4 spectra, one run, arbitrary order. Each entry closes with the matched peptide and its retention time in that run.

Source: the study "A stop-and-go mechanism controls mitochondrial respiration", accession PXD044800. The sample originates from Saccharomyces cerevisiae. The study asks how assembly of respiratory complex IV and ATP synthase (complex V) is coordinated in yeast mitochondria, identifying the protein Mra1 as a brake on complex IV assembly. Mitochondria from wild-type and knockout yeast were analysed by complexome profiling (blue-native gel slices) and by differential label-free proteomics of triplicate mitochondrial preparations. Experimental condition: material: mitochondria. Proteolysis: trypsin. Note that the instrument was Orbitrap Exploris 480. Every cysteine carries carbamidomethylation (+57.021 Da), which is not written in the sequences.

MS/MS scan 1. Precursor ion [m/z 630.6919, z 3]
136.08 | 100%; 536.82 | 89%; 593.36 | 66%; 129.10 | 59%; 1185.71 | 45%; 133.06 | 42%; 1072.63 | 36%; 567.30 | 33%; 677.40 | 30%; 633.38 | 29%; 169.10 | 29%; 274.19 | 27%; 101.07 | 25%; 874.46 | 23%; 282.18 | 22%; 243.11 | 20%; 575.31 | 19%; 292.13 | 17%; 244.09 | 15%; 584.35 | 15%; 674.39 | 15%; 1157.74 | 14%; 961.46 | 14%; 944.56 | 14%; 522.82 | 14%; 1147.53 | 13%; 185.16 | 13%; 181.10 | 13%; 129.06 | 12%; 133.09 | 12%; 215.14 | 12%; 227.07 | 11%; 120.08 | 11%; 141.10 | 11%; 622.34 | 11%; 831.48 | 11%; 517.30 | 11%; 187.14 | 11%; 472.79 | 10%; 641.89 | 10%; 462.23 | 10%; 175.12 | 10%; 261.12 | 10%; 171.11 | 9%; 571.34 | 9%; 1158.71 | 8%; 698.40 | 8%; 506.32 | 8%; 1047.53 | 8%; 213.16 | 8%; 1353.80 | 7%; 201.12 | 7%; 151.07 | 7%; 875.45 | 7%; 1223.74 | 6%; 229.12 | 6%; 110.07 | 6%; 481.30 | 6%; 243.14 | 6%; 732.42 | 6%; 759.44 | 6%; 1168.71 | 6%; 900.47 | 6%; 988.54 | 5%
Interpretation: VLHRPEVLQLPAIYQN (99%)
Peak identities: 101.07 imm Q, 110.07 imm H, 133.06 y1, 136.08 imm Y, 141.10 int(PA-CO), 169.10 int(PA), 185.16 a2, 201.12 int(EV-CO), 213.16 b2, 229.12 int(EV), 243.11 y2-H2O, 244.09 y2-NH3, 261.12 y2, 282.18 int(LPA), 292.13 int(YQ), 472.79 b8²⁺, 506.32 b4, 536.82 b9²⁺, 584.35 b10-H2O²⁺, 593.36 b10²⁺, 641.89 b11²⁺, 677.40 b12²⁺, 732.42 b6, 831.48 b7, 944.56 b8, 1072.63 b9, 1185.71 b10, 1353.80 b12
RT (min): 110.1

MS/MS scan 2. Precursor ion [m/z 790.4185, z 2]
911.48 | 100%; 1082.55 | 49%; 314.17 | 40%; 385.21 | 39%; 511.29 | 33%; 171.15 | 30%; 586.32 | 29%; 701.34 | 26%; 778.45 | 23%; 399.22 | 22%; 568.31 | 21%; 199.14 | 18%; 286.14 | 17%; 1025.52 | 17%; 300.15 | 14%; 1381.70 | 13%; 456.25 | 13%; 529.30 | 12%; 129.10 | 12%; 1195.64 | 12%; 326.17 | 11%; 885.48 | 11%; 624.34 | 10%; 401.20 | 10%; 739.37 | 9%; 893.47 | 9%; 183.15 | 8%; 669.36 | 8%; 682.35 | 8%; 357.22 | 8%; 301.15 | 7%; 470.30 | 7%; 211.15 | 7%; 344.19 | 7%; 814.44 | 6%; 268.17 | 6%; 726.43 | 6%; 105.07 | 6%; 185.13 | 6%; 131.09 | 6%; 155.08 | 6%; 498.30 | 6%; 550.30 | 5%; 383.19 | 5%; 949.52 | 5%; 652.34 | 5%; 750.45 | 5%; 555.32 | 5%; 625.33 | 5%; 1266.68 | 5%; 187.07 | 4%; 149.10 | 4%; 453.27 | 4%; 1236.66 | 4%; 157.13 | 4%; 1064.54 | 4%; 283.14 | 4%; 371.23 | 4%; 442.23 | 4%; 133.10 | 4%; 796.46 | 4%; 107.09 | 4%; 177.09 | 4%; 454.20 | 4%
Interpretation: VVDALGNPIDGKGPID (99%)
Peak identities: 155.08 int(GP), 157.13 int(AL-CO), 171.15 a2, 183.15 int(PI-CO), 185.13 int(AL), 187.07 int(DA), 199.14 b2, 211.15 int(PI), 268.17 int(GPI), 286.14 int(VDA), 300.15 int(DAL), 301.15 int(DGK), 314.17 b3, 326.17 y3-H2O, 344.19 y3, 383.19 y4-H2O, 385.21 b4, 399.22 int(VDAL), 401.20 y4, 456.25 y9²⁺, 470.30 a5, 498.30 b5, 511.29 y5-H2O, 529.30 y5, 555.32 b6, 568.31 y6-H2O, 586.32 y6, 625.33 y13-NH3²⁺, 652.34 b7-NH3, 669.36 b7, 682.35 y14-H2O²⁺, 701.34 y7, 814.44 y8, 893.47 y9-H2O, 911.48 y9, 1025.52 y10, 1064.54 y11-H2O, 1082.55 y11, 1195.64 y12, 1236.66 b13, 1266.68 y13, 1381.70 y14
RT (min): 98.5

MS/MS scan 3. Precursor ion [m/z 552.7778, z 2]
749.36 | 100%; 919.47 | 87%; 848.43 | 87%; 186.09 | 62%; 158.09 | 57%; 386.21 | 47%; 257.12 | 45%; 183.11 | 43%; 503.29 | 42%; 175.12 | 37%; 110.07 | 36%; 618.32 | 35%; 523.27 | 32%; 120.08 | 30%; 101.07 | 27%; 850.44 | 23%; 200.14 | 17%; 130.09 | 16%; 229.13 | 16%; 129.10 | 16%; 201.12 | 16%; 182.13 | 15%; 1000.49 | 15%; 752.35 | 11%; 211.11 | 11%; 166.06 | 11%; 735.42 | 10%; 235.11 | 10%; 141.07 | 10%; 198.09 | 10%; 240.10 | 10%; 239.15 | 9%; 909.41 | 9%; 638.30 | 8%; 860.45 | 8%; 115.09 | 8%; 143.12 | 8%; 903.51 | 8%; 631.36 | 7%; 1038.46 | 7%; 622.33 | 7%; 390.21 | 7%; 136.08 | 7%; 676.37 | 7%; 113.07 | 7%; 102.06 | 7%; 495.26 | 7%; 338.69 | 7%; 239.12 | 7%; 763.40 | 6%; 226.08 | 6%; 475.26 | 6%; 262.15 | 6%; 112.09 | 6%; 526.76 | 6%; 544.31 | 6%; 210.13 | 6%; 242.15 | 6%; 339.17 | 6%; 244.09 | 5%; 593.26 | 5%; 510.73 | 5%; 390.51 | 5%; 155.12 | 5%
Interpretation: NAAVMDLQSR (99%)
Peak identities: 101.07 imm Q, 112.09 imm R-NH3, 158.09 a2, 175.12 y1, 186.09 b2, 229.13 a3, 239.12 b3-H2O, 240.10 b3-NH3, 242.15 int(LQ), 257.12 b3, 262.15 y2, 339.17 b4-NH3, 390.21 y3, 503.29 y4, 618.32 y5, 749.36 y6, 848.43 y7, 919.47 y8
RT (min): 64.4

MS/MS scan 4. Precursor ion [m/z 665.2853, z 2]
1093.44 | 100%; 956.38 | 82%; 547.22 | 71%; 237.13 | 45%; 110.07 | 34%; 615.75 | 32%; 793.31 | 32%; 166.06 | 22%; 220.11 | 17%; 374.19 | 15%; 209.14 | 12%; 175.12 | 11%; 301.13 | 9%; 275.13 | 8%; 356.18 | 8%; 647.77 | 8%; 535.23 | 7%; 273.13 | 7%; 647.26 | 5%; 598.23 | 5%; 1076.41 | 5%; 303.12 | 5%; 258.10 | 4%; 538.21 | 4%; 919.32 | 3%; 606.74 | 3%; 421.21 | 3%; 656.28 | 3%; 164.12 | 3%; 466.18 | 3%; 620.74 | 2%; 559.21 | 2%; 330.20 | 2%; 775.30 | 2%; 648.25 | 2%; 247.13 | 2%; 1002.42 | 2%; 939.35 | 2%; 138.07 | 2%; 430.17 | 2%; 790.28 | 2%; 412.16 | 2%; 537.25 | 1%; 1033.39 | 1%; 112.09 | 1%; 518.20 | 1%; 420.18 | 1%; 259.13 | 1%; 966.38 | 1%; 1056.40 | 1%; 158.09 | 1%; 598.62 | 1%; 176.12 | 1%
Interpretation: VHHYEECAER (99%)
Peak identities: 110.07 imm H, 112.09 imm R-NH3, 158.09 y1-NH3, 175.12 y1, 209.14 a2, 237.13 b2, 247.13 int(HH-CO), 273.13 int(HY-CO), 275.13 int(HH), 301.13 int(HY), 356.18 b3-H2O, 374.19 b3, 518.20 y4-NH3, 535.23 y4, 537.25 b4, 538.21 y8-H2O²⁺, 547.22 y8²⁺, 559.21 int(HYEE), 606.74 y9-H2O²⁺, 615.75 y9²⁺, 656.28 p-H2O²⁺, 775.30 y6-H2O, 793.31 y6, 939.35 y7-NH3, 956.38 y7, 1076.41 y8-NH3, 1093.44 y8
RT (min): 43.6